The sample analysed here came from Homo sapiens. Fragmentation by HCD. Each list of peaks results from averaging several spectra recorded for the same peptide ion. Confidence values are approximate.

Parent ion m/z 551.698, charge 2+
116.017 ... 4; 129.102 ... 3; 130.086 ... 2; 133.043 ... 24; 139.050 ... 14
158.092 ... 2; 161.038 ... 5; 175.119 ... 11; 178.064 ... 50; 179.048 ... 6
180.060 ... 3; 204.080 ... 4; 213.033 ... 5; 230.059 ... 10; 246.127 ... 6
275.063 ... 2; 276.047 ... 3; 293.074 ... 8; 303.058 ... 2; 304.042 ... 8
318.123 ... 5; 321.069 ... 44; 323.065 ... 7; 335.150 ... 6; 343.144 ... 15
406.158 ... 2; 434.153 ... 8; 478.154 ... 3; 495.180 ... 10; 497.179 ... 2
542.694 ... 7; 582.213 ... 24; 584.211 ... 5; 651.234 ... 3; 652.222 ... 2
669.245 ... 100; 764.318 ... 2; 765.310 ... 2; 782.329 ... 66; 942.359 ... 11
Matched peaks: 175.119 -> y1 +R; 335.150 -> y2 +C(+57.02); 495.180 -> y3 +C(+57.02); 582.213 -> y4 +S; 669.245 -> y5 +S; 782.329 -> y6 +I; 942.359 -> y7 +C(+57.02); 321.069 -> b2 +C(+57.02)C(+57.02); 434.153 -> b3 +I; 158.092 -> y1-NH3; 318.123 -> y2-NH3; 478.154 -> y3-NH3; 651.234 -> y5-H2O; 652.222 -> y5-NH3; 764.318 -> y6-H2O; 303.058 -> b2-H2O; 133.043 -> a1; 293.074 -> a2; 406.158 -> a3; 542.694 -> p-H2O(2+); 765.310 -> y6-H2O+i
Assignment: C(+57.02)C(+57.02)ISSC(+57.02)C(+57.02)R
Chance of being right: 99%
Alternatives: none close
Elemental formula: C38H67N15O15S4; Matched intensity: 69%; Backbone bonds with an ion: 7 of 7